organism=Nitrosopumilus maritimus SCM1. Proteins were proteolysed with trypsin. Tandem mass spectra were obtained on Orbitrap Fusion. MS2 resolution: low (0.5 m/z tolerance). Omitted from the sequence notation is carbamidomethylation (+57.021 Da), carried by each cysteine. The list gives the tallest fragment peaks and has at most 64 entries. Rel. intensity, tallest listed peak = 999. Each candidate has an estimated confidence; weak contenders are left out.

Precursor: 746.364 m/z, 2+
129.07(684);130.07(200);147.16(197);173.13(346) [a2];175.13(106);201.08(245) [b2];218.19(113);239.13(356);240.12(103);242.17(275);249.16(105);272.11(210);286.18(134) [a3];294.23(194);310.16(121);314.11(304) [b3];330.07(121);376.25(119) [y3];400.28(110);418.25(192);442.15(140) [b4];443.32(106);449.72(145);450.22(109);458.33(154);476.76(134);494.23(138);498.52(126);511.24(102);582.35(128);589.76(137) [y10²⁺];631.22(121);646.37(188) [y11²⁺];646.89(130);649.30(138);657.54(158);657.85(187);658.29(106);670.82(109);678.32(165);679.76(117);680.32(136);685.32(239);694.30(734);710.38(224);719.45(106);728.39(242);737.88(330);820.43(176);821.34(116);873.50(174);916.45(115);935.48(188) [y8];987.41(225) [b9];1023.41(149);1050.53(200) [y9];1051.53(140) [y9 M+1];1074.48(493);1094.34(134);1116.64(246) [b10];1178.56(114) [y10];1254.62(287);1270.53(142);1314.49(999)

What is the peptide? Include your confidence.
SILKDTEAEEKND
Probability correct: 99%

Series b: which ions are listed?
b2, b3, b4, b9 and b10.

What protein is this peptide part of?
Ribosomal protein L7Ae/L30e/S12e/Gadd45 (Nmar_0352, A9A464), residues 95 to 107.

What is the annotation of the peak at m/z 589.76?
At m/z 589.76 the ion is y10²⁺, which denotes the last 10 residues (KDTEAEEKND), charge 2+.

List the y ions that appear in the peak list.
y3, y8, y9, y10 and y11.